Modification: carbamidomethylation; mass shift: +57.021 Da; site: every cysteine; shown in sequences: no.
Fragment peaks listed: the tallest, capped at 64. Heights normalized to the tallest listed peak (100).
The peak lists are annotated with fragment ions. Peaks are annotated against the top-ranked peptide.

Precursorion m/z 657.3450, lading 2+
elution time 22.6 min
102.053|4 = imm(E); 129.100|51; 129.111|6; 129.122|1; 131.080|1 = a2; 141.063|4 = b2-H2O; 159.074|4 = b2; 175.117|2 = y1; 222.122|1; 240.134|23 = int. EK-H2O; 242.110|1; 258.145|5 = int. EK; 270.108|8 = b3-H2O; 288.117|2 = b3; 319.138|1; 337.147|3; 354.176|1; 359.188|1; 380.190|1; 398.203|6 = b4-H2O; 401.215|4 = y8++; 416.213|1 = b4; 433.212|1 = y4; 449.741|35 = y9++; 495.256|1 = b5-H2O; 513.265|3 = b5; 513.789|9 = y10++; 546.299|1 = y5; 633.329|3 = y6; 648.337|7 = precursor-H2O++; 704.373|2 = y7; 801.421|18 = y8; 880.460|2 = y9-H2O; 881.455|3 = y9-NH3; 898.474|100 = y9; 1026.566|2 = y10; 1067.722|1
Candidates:
1. GTEKPPASLGSNR 99%
Modifications: none
Elemental formula: C54H92N18O20
Share of listed intensity explained: 79%
Backbone bonds with an ion: 9 of 12
Protein match: Guanosine nucleotide diphosphate dissociation inhibitor (AXG93_4620s1770, A0A176VYM0)
Position in protein: 57-69
Taxon: Marchantia polymorpha
Precursor neutral mass: 1312.675 Da

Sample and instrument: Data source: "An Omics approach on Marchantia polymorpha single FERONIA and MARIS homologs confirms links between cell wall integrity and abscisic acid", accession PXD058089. Sample from Marchantia polymorpha. Sample conditions: run type: fraction series; material: thallus with rhizoids; pooled conditions: Tak-1, Tak-2, Mpfer-1, Mpmri-1; extract: strong cation exchange fractionation; fraction: SCX fraction 6. Proteolytic enzyme: trypsin. Instrument: Q Exactive Plus, HCD.